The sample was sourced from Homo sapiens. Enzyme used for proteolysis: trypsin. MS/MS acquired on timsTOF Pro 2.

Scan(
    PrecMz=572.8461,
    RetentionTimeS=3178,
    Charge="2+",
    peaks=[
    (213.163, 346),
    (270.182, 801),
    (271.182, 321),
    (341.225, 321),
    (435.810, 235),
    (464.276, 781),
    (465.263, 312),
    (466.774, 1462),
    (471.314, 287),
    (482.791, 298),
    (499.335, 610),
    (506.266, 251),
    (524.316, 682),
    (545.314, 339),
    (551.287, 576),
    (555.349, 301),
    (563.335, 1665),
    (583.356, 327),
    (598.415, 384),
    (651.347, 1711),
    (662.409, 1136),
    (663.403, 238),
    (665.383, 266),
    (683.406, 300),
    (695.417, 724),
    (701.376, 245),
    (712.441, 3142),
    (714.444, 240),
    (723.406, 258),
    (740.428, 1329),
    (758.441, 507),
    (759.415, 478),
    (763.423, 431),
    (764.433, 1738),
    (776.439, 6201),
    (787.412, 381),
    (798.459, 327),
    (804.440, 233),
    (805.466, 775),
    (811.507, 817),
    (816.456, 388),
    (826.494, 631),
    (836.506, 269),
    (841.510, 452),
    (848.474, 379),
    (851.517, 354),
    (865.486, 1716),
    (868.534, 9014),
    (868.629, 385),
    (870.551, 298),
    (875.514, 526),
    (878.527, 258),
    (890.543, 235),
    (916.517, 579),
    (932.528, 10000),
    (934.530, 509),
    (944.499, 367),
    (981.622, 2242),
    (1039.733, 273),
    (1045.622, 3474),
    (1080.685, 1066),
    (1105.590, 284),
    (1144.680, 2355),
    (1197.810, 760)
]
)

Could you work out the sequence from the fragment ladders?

From precursor m/z 572.8461 and charge 2+, the neutral mass comes to 1143.678 Da.

y ions: C-terminus first, starting mass water plus a proton (19.018):
y? 563.335: +544.317 = an unassigned stretch
y? 662.409: +99.074 = V
y? 776.439: +114.030 = N
y? 875.514: +99.075 = V
y? 932.528: +57.014 = G
y? 1045.622: +113.094 = L/I
End of the y ladder to MH+: 99.06 = V

The b ions, taken from the N-terminus, build up from a proton (1.007):
b2 213.163: +212.156 = possibly L/I + V (order not shown)
b3 270.182: +57.019 = G

These steps get as far as VLGVNV{544.317}, leaving the gaps open. Leu and Ile weigh the same, so both are written L.

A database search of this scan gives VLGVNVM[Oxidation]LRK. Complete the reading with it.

The gap of 544.317 is M[Oxidation]LRK, calculated 544.316.
Peptide mass: 1143.680 Da (calculated).

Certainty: almost certain
Matched peaks:
b2 213.16
b3 270.18
y8^2 466.77
y4-CH4SO 499.34
y4 563.34
y5 662.41
y6-NH3 759.42
y6 776.44
y8-CH4SO 868.53
y7 875.51
y8 932.53
y9-CH4SO 981.62
y9 1045.62